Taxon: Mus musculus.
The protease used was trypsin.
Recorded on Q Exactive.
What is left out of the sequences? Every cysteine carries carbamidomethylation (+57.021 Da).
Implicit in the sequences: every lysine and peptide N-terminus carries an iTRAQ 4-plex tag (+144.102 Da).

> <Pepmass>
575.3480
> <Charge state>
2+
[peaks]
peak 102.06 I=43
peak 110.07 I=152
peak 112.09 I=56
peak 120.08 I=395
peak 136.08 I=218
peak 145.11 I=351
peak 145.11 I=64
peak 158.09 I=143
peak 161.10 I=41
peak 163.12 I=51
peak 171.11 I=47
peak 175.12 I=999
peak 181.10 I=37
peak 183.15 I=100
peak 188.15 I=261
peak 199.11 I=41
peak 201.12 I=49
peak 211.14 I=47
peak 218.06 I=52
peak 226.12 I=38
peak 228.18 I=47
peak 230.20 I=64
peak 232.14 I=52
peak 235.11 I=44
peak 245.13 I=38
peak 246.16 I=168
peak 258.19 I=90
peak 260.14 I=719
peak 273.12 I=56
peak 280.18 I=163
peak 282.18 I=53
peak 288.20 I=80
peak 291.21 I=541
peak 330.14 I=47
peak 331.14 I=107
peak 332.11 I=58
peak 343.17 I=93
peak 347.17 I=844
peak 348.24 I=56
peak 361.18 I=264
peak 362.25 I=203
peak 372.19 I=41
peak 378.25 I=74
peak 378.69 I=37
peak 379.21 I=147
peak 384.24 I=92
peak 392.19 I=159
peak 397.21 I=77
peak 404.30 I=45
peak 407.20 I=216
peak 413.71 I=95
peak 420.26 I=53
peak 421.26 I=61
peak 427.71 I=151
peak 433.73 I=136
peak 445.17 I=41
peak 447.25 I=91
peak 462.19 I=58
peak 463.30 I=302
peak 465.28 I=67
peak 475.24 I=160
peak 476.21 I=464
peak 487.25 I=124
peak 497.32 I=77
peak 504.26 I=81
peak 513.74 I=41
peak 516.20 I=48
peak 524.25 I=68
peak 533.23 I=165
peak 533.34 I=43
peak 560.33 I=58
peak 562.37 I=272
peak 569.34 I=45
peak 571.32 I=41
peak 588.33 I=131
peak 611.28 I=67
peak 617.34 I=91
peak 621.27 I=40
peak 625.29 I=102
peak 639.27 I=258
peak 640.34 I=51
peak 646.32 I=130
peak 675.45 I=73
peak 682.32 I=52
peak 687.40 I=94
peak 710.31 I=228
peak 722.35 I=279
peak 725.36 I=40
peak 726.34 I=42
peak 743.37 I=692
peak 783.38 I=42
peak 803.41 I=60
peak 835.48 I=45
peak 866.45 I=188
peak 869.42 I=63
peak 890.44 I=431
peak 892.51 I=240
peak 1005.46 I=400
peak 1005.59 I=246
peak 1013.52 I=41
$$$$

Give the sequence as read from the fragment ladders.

Taking the precursor at m/z 575.3480 with its charge of 2+, we get a neutral mass of 1148.681 Da.

y series, reading in from the C-terminus, initial value water plus a proton (19.018):
y1 291.21: +272.19 = K(+144.10)
y2 362.25: +71.04 = A
y3 463.30: +101.05 = T
y4 562.37: +99.07 = V
y5 675.45: +113.08 = L/I
y6 835.48: +160.03 = C(+57.02)
y7 892.51: +57.03 = G
Subtract the last y ion from the whole peptide (MH+): 257.18 = L/I with the terminal +144.10

b series read N-terminus first; origin at a proton (1.007):
b1 258.19: +257.18 = L/I with the terminal +144.10
b3 475.24: +217.05 = a gap, perhaps C(+57.02) + G
b4 588.33: +113.09 = L/I
b5 687.40: +99.07 = V
From the last b ion up to MH+ less water: 444.28 = a gap, not read here

Sequence matched: IGCIVTAK (theoretical mass 1148.683 Da). Caveat: nothing in these steps tells L from I.

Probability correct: 99%
Labelled peaks:
* 291.21 = y1
* 145.11 = cleaved tag
* 463.30 = y3
* 562.37 = y4
* 892.51 = y7
* 362.25 = y2
* 475.24 = b3
* 588.33 = b4
* 687.40 = b5
* 447.25 = a3
* 258.19 = b1
* 675.45 = y5
* 230.20 = a1
* 560.33 = a4
* 835.48 = y6